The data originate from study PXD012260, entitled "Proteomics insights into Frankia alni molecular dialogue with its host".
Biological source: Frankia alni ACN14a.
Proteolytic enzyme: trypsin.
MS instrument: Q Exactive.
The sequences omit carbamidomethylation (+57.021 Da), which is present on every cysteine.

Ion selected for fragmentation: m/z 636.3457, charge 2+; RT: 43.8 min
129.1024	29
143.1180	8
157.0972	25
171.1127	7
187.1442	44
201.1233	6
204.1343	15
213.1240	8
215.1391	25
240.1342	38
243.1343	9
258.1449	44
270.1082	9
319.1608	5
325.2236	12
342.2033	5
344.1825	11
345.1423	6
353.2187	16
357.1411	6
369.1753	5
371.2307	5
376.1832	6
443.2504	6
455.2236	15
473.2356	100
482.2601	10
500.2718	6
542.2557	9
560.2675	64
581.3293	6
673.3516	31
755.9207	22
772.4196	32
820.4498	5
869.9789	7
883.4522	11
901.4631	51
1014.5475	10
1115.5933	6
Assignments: 129.1024 (a2), 157.0972 (b2), 187.1442 (internal TI-CO), 201.1233 (internal VT), 204.1343 (y2), 215.1391 (internal TI), 240.1342 (b3-H2O), 243.1343 (internal IE), 258.1449 (b3), 270.1082 (internal PGD), 319.1608 (y3), 342.2033 (internal IEV), 344.1825 (internal TIE), 353.2187 (b4-H2O), 357.1411 (internal SPGD), 371.2307 (b4), 376.1832 (y4), 443.2504 (internal VTIE), 455.2236 (y5-H2O), 473.2356 (y5), 482.2601 (b5-H2O), 500.2718 (b5), 542.2557 (y6-H2O), 560.2675 (y6), 581.3293 (b6-H2O), 673.3516 (y7), 772.4196 (y8), 883.4522 (y9-H2O), 901.4631 (y9), 1014.5475 (y10), 1115.5933 (y11)
Candidate: GVTIEVLSPGDGK [99%]
PTMs: none
Elemental formula: C55H94N14O20
Theoretical neutral mass: 1270.6769 Da
Mass error: -0.0 ppm
Intensity explained: 89%
Protein match: Peptidyl-prolyl cis-trans isomerase (fklB, Q0RKE4)
Protein positions: 2-14
Taxon: Frankia alni
Precursor neutral mass: 1270.677 Da
Order not fixed by the main ion series: G1-V2, G12-K13